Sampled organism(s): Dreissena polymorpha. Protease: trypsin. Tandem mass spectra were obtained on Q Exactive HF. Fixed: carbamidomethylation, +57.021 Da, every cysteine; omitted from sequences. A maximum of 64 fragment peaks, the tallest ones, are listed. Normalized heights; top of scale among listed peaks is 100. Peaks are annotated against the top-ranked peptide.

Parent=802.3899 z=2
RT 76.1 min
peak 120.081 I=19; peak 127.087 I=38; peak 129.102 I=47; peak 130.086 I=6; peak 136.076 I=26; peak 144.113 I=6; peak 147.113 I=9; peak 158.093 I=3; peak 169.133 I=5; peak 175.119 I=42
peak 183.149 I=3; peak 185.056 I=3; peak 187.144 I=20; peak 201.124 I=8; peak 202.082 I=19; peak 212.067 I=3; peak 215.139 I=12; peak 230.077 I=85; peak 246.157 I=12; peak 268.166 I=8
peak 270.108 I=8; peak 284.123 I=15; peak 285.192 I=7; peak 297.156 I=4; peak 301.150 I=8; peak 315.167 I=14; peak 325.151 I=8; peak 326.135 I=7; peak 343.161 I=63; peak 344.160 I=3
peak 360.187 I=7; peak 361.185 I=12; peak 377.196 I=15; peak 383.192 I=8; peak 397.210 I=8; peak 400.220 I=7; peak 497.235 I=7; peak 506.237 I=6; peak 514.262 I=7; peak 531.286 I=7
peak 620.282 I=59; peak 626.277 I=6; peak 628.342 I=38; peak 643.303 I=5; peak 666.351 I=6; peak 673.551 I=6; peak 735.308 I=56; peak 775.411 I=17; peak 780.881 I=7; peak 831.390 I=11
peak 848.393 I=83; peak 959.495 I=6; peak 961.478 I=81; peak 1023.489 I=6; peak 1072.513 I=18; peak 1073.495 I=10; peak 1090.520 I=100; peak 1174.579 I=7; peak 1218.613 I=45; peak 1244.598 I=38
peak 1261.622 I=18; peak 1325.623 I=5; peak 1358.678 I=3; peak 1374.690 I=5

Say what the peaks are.
175.119 [y1 +R] | 246.157 [y2 +A] | 377.196 [y3 +M] | 506.237 [y4 +E] | 620.282 [y5 +N] | 735.308 [y6 +D] | 848.393 [y7 +L] | 961.478 [y8 +L] | 1090.520 [y9 +E] | 1261.622 [y10 +K(carb)] | 230.077 [b2 +ND] | 343.161 [b3 +I] | 514.262 [b4 +K(carb)] | 643.303 [b5 +E] | 158.093 [y1-17] | 1072.513 [y9-18] | 1073.495 [y9-17] | 1244.598 [y10-17] | 212.067 [b2-18] | 325.151 [b3-18] | 326.135 [b3-17] | 497.235 [b4-17] | 626.277 [b5-17] | 202.082 [a2] | 315.167 [a3] | 285.192 [int. IK(carb)] | 301.150 [int. K(carb)E] | 400.220 [int. DIK(carb)]

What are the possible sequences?
NDIK(carb)ELLDNEMAR (90%)

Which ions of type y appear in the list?
y1, y2, y3, y4, y5, y6, y7, y8, y9 and y10.

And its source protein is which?
C-type lectin domain-containing protein (DPMN_120868, A0A9D4GPR0), residues 129 to 141.